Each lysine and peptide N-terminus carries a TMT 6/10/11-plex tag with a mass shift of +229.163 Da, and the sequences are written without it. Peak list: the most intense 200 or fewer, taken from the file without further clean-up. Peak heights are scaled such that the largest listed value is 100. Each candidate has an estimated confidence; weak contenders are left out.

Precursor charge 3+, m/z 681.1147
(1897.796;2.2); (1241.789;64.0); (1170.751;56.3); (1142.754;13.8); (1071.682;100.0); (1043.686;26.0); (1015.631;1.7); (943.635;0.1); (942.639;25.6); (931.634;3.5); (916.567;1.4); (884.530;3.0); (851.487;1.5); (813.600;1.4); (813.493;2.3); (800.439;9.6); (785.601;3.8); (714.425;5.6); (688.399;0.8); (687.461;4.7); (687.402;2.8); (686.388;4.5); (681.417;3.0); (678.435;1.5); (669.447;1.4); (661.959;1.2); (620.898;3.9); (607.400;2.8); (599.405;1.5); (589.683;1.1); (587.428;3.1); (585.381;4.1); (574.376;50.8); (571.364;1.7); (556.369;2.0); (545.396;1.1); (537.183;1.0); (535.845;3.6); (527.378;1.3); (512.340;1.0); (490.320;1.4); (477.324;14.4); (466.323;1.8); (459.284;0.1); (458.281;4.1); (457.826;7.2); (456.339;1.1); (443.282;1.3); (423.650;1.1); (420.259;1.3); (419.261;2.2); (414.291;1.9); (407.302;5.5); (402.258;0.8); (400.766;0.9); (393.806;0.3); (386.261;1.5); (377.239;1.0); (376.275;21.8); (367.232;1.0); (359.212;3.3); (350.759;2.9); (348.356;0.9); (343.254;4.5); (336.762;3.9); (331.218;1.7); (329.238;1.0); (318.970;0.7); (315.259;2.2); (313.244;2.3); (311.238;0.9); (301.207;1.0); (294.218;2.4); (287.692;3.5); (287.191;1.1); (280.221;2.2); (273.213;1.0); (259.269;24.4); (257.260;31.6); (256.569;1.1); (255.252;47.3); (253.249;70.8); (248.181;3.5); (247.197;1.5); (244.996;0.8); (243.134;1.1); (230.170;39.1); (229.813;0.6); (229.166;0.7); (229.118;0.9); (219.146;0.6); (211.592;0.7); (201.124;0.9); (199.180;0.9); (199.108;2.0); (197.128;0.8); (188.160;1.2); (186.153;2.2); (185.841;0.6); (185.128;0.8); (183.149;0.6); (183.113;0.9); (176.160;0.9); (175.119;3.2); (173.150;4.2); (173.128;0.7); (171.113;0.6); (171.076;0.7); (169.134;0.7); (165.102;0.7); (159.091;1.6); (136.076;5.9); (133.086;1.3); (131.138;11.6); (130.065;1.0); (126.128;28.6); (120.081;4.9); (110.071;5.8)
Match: KILEEVALIPTK (near certain)
Modifications: only the fixed ones | Calculated mass: 2040.3167 Da | Precursor error: +2.7 ppm | Cleavages seen: 11 of 11 | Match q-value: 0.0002 | Stretches of unproven order: none
Peak identities: 126.128 reporter ion, 131.138 reporter ion, 171.113 internal VA, 185.128 internal AL, 199.108 internal PT, 201.124 internal EV-CO, 229.118 internal EV, 230.170 intact tag, 243.134 internal LE, 287.692 y3^2+, 294.218 b1^2+, 350.759 b2^2+, 376.275 y1, 407.302 b3^2+, 477.324 y2, 556.369 y3-H2O, 574.376 y3, 587.428 b1, 669.447 y4-H2O, 687.461 y4, 785.601 a3, 813.600 b3, 942.639 b4, 943.635 b4 isotope, 1043.686 a5, 1071.682 b5, 1142.754 a6, 1170.751 b6, 1241.789 b7

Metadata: Sample organism: Lathyrus oleraceus subsp. oleraceus. Recorded for this sample: material: seed protein isolate. Enzyme: trypsin. The mass spectrometer was Q Exactive.